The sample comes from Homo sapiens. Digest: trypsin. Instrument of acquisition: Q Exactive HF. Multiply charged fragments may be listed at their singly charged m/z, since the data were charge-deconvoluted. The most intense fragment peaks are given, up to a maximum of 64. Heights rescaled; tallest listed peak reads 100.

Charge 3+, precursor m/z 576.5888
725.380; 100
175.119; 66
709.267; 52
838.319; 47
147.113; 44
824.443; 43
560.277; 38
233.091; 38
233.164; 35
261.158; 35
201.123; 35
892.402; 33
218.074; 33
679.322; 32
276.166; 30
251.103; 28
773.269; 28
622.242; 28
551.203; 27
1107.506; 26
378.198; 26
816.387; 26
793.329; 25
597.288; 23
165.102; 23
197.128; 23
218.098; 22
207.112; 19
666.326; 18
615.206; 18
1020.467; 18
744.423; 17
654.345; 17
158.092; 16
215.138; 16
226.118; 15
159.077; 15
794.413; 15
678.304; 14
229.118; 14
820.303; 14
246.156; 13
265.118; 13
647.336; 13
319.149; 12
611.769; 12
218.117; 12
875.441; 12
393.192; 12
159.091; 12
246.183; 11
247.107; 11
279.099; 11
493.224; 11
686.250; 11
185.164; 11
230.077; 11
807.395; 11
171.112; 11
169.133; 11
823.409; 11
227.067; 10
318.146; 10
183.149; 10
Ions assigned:
y1: 147.113
a2: 251.103
b2: 279.099
y4: 378.198
y5: 493.224
y12^2+: 611.769
y7: 679.322
y8: 816.387
y10: 1020.467
y11: 1107.506
Interpretation: YDGGLDSGFHSVDSGSK
Confidence: very high, 99%
Mods: none
Monoisotopic mass: 1726.7435 Da
Precursor mass error: +0.6 ppm
Intensity explained: 16%
Backbone bonds with an ion: 9 of 16
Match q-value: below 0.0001